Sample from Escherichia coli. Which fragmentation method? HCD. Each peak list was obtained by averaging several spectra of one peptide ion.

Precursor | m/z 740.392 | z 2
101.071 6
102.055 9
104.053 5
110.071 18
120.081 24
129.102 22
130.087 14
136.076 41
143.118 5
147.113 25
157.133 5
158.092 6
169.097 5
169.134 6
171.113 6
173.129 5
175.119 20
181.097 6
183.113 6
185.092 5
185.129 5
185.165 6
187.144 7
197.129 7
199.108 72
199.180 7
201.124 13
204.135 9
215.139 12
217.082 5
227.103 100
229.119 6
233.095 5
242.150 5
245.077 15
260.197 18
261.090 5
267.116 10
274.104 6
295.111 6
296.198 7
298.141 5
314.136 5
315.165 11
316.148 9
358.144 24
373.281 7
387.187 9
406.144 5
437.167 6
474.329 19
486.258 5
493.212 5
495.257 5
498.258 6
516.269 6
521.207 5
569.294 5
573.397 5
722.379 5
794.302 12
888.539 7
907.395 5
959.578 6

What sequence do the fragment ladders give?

The precursor ion at m/z 740.392 carries charge 2+, so its neutral mass is 1478.769 Da.

From a start of water plus a proton (19.018), the y ions read from the C-terminal end:
y1 147.113: +128.095 = K
y2 260.197: +113.084 = L/I
y3 373.281: +113.084 = L/I
y4 474.329: +101.048 = T
y5 573.397: +99.068 = V
y(n) 888.539: +315.142 = a gap (residues unknown)
y(n) 959.578: +71.039 = A
How far from the last y ion to MH+? 520.20 = a gap (residues unknown)

The b ions, taken from the N-terminus, build up from a proton (1.007):
b2 227.103: +226.096 = a gap that may be E + P (this step gives no order)
b3 358.144: +131.041 = M
b4 521.207: +163.063 = Y
b(n) 794.302: +273.095 = a gap that may be S + W (this step gives no order)
b(n) 907.395: +113.093 = L/I

From b 794.302, y 888.539 and the neutral mass: 202.06 = a gap that may be D + S (this step gives no order)

Together the steps give [226.096 Da]MYA[202.06 Da]LVTLLK, with each open stretch written as its mass. Any L could be I.

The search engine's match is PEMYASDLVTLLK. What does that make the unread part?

226.096: PE, 226.095 by calculation
202.06: SD, 202.059 by calculation
Its calculated mass is 1478.769 Da, and the precursor gives 1478.769.

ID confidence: 99%
Ion assignments:
y1	147.113
y2	260.197
y3	373.281
y4	474.329
y5	573.397
y8	888.539
y9	959.578
b2	227.103
b3	358.144
b4	521.207
b7	794.302
b8	907.395
y1-H2O	129.102
y1-NH3	130.087
a2	199.108
a4	493.212
int(VT-CO)	173.129
int(VT-H2O)	183.113
int(TL-CO)	187.144
int(TL-H2O)	197.129
int(VT)	201.124
int(TL)	215.139
int(DL)	229.119
int(EM-CO)	233.095
int(EM)	261.090
int(MY-CO)	267.116
int(ASD)	274.104
int(MY)	295.111
int(SDL-H2O)	298.141
int(SDL)	316.148
int(ASDL)	387.187
int(YASD)	437.167
imm(E)	102.055
imm(M)	104.053
imm(Y)	136.076